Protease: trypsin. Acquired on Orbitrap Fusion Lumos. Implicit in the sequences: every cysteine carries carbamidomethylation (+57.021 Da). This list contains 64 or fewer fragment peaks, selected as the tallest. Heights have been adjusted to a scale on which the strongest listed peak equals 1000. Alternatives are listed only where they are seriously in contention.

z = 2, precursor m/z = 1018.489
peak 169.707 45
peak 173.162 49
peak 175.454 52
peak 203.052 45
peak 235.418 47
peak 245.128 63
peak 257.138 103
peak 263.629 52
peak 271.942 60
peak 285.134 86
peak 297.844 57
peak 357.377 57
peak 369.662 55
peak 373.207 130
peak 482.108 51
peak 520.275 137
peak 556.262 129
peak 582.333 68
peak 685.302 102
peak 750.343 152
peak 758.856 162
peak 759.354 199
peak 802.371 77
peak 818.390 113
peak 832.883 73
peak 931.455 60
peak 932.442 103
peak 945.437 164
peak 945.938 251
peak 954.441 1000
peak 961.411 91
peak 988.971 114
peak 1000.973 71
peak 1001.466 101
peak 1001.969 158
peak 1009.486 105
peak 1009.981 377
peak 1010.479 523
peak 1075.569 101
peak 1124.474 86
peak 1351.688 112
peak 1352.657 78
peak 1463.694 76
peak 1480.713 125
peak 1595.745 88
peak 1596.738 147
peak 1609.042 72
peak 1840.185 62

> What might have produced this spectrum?
HFRDEFEYHVRFPEK
Probability correct: 0.99
Could also be: -

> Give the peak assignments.
1010.48: prec-NH3^2+ 13C, 1009.98: prec-NH3^2+, 945.94: b14^2+ 13C, 759.35: b11^2+ 13C, 945.44: b14^2+, 758.86: b11^2+, 750.34: b11-NH3^2+, 1596.74: y12 13C, 520.28: y4, 373.21: y3, 556.26: b4, 1480.71: y11, 1351.69: y10, 1009.49: prec-H2O^2+, 257.14: a2, 685.30: b5, 1075.57: y8, 961.41: b7, 1595.75: y12, 1124.47: b8, 285.13: b2, 1463.69: y11-NH3

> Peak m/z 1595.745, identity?
Peak at m/z 1595.745, assigned y12: the last 12 residues (DEFEYHVRFPEK), charge 1+.

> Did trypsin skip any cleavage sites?
Count: 2. Location: after R3 and R11.

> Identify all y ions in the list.
y3, y4, y8, y10, y11 and y12.

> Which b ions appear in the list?
b2, b4, b5, b7, b8, b11 and b14.